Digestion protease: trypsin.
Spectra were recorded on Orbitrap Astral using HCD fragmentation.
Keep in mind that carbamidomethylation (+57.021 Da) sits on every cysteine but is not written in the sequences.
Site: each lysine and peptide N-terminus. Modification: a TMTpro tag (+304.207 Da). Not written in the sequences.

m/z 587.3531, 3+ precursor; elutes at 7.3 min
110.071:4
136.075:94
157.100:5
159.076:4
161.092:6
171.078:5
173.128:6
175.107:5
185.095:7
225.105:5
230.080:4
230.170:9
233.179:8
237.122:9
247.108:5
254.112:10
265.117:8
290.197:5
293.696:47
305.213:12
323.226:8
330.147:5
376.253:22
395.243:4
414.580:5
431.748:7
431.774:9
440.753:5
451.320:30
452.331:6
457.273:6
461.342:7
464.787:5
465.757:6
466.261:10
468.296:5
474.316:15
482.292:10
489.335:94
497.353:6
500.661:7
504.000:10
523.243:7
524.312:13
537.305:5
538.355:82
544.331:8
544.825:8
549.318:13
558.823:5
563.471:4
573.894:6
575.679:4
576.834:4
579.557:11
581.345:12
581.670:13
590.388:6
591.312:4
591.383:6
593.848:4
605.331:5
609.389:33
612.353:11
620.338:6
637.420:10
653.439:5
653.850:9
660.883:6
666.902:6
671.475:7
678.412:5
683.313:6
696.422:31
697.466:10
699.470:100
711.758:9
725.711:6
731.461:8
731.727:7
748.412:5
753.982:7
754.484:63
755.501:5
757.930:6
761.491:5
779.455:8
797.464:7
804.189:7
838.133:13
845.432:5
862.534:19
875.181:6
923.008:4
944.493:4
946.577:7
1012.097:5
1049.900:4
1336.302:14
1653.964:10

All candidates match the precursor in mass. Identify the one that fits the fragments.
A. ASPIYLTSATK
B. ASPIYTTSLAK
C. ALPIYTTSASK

The peptide is ALPIYTTSASK (C).

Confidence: almost certain, 99%
Matched peaks:
136.075 immonium Y
159.076 SA internal
237.122 YT-CO internal
247.108 YT-H2O internal
265.117 YT internal
305.213 whole tag
376.253 b(1)
440.753 y(6)-H2O^2
451.320 y(1)
461.342 a(2)
489.335 b(2)
538.355 y(2)
581.345 parent-H2O^3
581.670 parent-NH3^3
591.383 y(3)-H2O
609.389 y(3)
671.475 a(4)
678.412 y(4)-H2O
696.422 y(4)
699.470 b(4)
779.455 y(5)-H2O
797.464 y(5)
862.534 b(5)